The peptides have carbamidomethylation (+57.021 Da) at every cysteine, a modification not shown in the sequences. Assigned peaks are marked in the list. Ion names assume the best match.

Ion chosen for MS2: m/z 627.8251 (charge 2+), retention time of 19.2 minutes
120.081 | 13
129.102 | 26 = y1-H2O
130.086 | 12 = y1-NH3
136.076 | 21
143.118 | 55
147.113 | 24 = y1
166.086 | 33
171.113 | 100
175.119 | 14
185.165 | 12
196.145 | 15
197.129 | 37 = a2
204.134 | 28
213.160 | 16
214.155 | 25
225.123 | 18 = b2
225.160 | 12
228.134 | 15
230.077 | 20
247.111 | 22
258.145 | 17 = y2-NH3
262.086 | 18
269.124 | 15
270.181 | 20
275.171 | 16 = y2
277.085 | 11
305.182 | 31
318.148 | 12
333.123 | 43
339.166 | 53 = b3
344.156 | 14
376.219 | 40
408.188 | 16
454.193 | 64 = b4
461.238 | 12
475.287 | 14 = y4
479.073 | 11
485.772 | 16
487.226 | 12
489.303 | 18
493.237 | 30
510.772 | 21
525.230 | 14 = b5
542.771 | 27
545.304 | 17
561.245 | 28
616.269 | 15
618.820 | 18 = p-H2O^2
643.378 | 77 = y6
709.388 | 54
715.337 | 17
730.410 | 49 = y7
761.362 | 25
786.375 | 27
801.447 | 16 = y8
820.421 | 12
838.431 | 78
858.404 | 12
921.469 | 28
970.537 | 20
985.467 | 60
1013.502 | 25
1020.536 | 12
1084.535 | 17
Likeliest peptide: [Gln->pyro-Glu]-QINDASPATVQK
Chance of being right: 90%
Modifications: cyclisation to pyroglutamate on the N-terminus
Elemental formula: C53H87N15O20
Monoisotopic mass: 1253.6252 Da
Precursor mass error: +8.3 ppm
Explained intensity: 27%
Cleavages seen: 8 of 11
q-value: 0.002
Observed mass: 1253.636 Da

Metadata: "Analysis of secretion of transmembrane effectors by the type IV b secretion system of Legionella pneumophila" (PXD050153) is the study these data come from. The sample comes from Legionella pneumophila. Digestion of the proteins employed trypsin. The instrument was Q Exactive, and the fragmentation method was HCD.